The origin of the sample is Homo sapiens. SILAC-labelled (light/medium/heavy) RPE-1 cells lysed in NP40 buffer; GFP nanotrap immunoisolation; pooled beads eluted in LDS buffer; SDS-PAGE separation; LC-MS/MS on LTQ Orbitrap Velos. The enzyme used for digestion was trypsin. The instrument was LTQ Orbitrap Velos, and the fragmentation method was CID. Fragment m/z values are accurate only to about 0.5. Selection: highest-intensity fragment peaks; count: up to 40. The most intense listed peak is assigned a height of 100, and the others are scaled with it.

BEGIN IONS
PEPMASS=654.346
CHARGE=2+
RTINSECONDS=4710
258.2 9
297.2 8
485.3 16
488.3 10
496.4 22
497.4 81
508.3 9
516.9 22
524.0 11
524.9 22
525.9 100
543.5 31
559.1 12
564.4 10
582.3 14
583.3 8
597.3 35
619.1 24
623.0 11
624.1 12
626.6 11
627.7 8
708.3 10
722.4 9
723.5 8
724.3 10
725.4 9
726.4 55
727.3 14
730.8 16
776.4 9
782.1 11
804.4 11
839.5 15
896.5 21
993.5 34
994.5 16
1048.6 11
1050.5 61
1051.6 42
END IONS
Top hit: AWGPGLETGQVGK[Label:13C(6)15N(2)] [99%]
Calculated monoisotopic mass: 1306.6761 Da
Cleavages seen: 8 of 12
Organism: Homo sapiens
Precursor neutral mass: 1306.677 Da
Stretches of unproven order: G9-K13
Identified fragments: 525.9 [y11^2], 497.4 [y10^2], 1050.5 [y11], 726.4 [y7], 1051.6 [y11 M+1], 597.3 [y6], 993.5 [y10], 619.1 [y12^2], 496.4 [y5], 896.5 [y9], 994.5 [y10 M+1], 839.5 [y8], 582.3 [b6], 727.3 [y7 M+1], 708.3 [y7-18], 258.2 [b2], 297.2 [b3-18]